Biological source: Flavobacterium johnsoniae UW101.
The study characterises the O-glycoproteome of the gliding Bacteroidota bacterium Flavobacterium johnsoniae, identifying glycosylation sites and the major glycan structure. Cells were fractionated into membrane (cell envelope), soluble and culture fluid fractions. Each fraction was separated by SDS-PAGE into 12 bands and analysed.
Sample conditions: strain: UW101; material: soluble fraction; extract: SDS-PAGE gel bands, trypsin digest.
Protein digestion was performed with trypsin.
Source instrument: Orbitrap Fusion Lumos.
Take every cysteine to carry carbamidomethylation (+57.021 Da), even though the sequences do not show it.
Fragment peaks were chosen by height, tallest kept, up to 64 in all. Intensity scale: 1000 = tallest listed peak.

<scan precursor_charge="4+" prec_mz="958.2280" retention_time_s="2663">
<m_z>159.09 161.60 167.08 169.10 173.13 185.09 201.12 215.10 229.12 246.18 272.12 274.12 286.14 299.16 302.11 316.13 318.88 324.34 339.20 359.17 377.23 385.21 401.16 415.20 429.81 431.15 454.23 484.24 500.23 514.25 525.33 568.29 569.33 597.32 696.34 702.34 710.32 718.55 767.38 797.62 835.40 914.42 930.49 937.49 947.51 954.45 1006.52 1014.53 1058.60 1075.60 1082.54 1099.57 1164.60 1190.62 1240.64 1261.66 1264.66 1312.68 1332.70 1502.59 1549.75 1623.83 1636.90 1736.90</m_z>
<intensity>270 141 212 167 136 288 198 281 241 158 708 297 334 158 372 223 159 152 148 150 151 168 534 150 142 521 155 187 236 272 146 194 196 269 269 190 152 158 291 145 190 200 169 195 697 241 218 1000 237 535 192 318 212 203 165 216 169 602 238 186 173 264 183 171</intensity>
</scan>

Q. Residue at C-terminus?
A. Lysine (K).

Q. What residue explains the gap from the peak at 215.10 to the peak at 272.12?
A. Gap 57.02: glycine (G), residue mass 57.02.

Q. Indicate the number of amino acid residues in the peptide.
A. Length: 34 residues.

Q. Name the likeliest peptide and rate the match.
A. VDGLDLDWEYPSIEGLPGHLYQAADKPNFTELVK - 99%

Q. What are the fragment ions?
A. 159.09 [imm W], 167.08 [int(PS-H2O)], 173.13 [int(SI-CO)], 185.09 [int(PS)], 201.12 [int(SI)], 215.10 [b2], 229.12 [int(LD)], 246.18 [y2], 272.12 [b3], 274.12 [int(DW-CO)], 286.14 [int(DGL)], 302.11 [int(DW)], 316.13 [int(WE)], 359.17 [int(PNF)], 385.21 [b4], 401.16 [int(DGLD)], 415.20 [int(LDW)], 431.15 [int(DWE)], 484.24 [int(PSIEG)], 500.23 [b5], 568.29 [int(PGHLY)], 597.32 [int(PSIEGL)], 696.34 [int(PGHLYQ)], 702.34 [int(PNFTEL)], 710.32 [b7-H2O], 914.42 [b8], 930.49 [y8-NH3], 937.49 [y16^2], 947.51 [y8], 1014.53 [y18^2], 1075.60 [y9], 1099.57 [y20^2], 1190.62 [y10], 1261.66 [y11], 1312.68 [y24^2], 1332.70 [y12], 1623.83 [y14], 1736.90 [y15]

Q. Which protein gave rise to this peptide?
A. chitinase (Fjoh_4757, A5FAK7), residues 128 to 161.